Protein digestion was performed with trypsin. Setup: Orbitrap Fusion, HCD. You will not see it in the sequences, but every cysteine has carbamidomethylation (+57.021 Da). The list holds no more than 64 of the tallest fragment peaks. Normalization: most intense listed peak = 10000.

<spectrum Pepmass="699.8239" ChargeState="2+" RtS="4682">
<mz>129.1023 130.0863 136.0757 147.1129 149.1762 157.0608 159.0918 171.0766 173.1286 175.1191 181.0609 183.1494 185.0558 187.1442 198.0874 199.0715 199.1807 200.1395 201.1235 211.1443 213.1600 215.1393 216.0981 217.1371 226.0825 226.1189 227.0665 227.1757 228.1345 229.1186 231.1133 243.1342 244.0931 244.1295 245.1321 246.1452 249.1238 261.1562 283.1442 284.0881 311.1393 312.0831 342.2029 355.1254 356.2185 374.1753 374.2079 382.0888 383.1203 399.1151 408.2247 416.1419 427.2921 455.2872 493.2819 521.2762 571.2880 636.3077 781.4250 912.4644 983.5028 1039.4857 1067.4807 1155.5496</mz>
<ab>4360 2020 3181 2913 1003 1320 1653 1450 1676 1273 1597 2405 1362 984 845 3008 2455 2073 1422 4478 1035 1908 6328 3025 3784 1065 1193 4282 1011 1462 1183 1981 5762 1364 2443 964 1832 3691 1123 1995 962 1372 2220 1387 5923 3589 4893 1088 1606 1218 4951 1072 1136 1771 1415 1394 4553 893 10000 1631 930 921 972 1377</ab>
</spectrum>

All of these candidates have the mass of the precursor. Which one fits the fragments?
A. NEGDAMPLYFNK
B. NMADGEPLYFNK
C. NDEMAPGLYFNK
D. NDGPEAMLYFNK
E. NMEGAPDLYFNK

A. Matched b and y ion counts: 10 for A, 5 for B, 4 for C, 4 for D and 4 for E.

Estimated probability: 99%
Ion assignments: 147.1129 y_1, 261.1562 y_2, 408.2247 y_3, 571.2880 y_4, 781.4250 y_6, 912.4644 y_7, 983.5028 y_8, 1155.5496 y_10, 244.0931 b_2, 416.1419 b_4, 129.1023 y_1-H2O, 130.0863 y_1-NH3, 244.1295 y_2-NH3, 226.0825 b_2-H2O, 227.0665 b_2-NH3, 284.0881 b_3-NH3, 399.1151 b_4-NH3, 216.0981 a_2, 374.2079 PLY internal, 521.2762 PLYF internal, 136.0757 imm. Y